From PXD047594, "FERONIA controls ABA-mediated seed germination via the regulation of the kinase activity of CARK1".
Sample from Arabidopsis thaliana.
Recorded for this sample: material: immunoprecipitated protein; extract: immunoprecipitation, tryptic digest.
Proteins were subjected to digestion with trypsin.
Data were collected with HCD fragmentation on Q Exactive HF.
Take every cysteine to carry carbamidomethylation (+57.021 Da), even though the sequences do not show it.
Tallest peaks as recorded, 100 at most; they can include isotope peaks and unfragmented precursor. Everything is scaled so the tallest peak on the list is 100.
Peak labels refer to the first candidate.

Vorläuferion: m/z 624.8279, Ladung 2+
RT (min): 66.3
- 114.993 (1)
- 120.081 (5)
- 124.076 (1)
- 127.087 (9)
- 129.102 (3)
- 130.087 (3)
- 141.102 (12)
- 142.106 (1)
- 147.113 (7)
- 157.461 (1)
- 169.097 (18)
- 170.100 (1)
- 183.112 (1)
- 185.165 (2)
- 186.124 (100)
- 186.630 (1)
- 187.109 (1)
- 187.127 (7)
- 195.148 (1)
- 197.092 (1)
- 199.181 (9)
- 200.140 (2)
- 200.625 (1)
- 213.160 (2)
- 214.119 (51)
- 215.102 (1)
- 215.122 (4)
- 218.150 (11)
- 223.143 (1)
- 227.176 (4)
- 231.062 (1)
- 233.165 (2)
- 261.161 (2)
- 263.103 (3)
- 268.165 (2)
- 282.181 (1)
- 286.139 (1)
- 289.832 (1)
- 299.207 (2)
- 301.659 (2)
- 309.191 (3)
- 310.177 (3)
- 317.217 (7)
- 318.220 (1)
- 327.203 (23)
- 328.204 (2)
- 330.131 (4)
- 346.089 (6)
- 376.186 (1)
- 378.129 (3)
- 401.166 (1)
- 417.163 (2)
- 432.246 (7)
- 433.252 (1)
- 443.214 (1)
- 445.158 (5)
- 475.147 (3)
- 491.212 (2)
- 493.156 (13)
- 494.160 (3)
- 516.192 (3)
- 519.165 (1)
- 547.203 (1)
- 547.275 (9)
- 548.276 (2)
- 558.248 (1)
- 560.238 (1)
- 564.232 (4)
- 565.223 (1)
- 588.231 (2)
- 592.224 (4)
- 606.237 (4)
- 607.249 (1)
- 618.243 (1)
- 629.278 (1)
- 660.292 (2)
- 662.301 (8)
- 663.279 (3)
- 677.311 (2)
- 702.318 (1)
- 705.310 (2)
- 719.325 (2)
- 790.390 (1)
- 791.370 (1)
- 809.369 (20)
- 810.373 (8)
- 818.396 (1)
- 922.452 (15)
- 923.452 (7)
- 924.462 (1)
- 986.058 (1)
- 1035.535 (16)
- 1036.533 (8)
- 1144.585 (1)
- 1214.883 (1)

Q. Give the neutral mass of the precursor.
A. It is 1247.641 Da, since (m/z − 1.00728) × 2 gives that value.

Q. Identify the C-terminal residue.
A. K, that is, lysine.

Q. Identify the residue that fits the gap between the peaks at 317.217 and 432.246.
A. Subtraction gives 115.029, which matches the residue mass of aspartate (D) (115.027).

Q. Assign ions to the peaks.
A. 147.11 y1; 218.15 y2; 317.22 y3; 432.25 y4; 547.28 y5; 662.30 y6; 809.37 y7; 922.45 y8; 1035.54 y9; 214.12 b2; 327.20 b3; 129.10 y1-18; 130.09 y1-17; 200.14 y2-18; 197.09 b2-17; 309.19 b3-18; 310.18 b3-17; 186.12 a2; 299.21 a3; 185.17 int VL-28; 187.11 int DV-28; 199.18 int LL-28; 213.16 int VL; 215.10 int DV; 227.18 int LL; 231.06 int DD; 233.17 int LF-28; 261.16 int LF; 263.10 int FD; 286.14 int DVA; 330.13 int DDV; 346.09 int DDD; 376.19 int LFD; 378.13 int FDD; 401.17 int DDVA; 445.16 int DDDV; 491.21 int LFDD; 493.16 int FDDD; 120.08 immonium F; 187.13 a2 13C; 215.12 b2 13C; 318.22 y3 13C; 328.20 b3 13C; 433.25 y4 13C; 494.16 int FDDD 13C; 548.28 y5 13C; 810.37 y7 13C; 923.45 y8 13C; 924.46 y8 13C2; 1036.53 y9 13C

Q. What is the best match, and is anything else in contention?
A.
1. NVLLFDDDVAK	almost certain, 99%

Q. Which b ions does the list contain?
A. b2 and b3.

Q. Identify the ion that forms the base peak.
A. The peak at m/z 186.124 is assigned to a2, which represents the first 2 residues (NV), charge 1+, minus CO.

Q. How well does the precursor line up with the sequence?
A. m/z calculated: 624.8272. Resulting error: +1.2 ppm.

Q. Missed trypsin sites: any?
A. No missed sites.